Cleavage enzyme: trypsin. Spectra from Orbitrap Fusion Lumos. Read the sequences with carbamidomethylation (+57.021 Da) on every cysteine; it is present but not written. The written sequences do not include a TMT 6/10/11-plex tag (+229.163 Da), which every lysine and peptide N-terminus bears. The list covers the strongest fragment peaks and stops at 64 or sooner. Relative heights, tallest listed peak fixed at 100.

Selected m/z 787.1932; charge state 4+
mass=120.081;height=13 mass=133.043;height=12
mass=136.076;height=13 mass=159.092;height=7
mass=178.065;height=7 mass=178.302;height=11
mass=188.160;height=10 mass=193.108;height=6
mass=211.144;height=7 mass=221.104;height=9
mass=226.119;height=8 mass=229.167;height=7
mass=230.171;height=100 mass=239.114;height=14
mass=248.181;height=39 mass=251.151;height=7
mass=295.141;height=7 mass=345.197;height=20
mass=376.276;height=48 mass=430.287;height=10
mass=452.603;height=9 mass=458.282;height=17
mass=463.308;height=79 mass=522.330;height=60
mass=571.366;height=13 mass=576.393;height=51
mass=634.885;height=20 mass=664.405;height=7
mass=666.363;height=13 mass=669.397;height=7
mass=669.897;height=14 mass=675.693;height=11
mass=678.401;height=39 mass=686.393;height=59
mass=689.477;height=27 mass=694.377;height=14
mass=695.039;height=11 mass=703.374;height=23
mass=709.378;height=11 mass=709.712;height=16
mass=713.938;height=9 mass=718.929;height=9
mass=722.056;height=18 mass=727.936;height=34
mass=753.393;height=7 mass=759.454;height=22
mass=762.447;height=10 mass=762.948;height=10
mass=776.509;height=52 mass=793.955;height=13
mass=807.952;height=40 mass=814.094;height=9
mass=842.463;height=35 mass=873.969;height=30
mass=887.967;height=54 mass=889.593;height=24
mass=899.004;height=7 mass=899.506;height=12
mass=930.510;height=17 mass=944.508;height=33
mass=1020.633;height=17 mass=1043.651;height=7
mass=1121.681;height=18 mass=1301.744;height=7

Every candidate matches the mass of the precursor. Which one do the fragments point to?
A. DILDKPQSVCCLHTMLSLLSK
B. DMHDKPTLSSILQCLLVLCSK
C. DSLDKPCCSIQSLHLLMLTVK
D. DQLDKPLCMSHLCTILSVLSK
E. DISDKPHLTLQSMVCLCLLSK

A. Tally of matched b and y ions: 22 for A, 5 for B, 4 for C, 6 for D and 6 for E.

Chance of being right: 0.99
Fragment assignments: 133.043: imm C(cam); 221.104: internal HT-H2O; 226.119: internal PQ; 230.171: intact tag; 239.114: internal HT; 251.151: internal LH; 345.197: b1; 376.276: y1; 430.287: a2; 458.282: b2; 463.308: y2; 522.330: b5(2+); 571.366: b3; 576.393: y3; 634.885: b7(2+); 669.397: b8-H2O(2+); 675.693: b13(3+); 678.401: b8(2+); 686.393: b4; 689.477: y4; 709.378: b14(3+); 709.712: b14(3+) isotope; 718.929: b9-H2O(2+); 727.936: b9(2+); 776.509: y5; 807.952: b10(2+); 887.967: b11(2+); 889.593: y6; 944.508: b12(2+); 1020.633: y7; 1043.651: b5; 1121.681: y8